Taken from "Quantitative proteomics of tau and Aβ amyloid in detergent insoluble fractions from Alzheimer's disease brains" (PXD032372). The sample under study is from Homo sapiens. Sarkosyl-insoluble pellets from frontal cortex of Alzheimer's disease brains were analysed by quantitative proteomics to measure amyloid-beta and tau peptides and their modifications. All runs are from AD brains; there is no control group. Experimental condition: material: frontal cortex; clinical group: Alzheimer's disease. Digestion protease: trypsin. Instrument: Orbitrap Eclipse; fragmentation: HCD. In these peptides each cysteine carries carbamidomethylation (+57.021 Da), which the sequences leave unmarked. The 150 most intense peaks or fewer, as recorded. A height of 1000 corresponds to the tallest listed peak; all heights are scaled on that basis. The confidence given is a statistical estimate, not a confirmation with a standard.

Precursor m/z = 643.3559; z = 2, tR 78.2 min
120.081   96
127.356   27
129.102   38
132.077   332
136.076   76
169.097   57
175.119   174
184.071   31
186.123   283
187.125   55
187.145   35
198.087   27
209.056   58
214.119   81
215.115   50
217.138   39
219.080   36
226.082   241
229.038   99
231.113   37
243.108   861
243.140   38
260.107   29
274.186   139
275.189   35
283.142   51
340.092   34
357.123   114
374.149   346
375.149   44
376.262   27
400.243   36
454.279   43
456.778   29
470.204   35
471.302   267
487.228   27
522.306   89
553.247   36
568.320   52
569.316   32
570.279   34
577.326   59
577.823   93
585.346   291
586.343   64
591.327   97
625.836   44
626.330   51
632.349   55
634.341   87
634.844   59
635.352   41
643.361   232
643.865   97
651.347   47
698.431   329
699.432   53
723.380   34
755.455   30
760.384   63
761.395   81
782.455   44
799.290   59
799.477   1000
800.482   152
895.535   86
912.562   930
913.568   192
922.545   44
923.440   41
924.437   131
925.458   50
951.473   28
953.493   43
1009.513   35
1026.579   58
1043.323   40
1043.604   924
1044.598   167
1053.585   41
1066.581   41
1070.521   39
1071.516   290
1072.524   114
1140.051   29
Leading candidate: NQMLTINPAKR - 99%
Modifications: none
Matched intensity: 63%
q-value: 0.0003
Observed mass: 1284.697 Da
Annotation:
ion	m/z
PA internal	169.097
y1	175.119
a2	215.115
b2-NH3	226.082
b2	243.108
QM internal	260.107
NPA internal	283.142
b3-NH3	357.123
b3	374.149
b3 M+1	375.149
y7^2	400.243
y4-NH3	454.279
b4-NH3	470.204
y4	471.302
b4	487.228
y9^2	522.306
y5-NH3	568.320
y10-H2O^2	577.326
y10-NH3^2	577.823
y5	585.346
y6	698.431
y6 M+1	699.432
y7-NH3	782.455
y7	799.477
y7 M+1	800.482
y8-NH3	895.535
y8	912.562
y8 M+1	913.568
y9-NH3	1026.579
y9	1043.604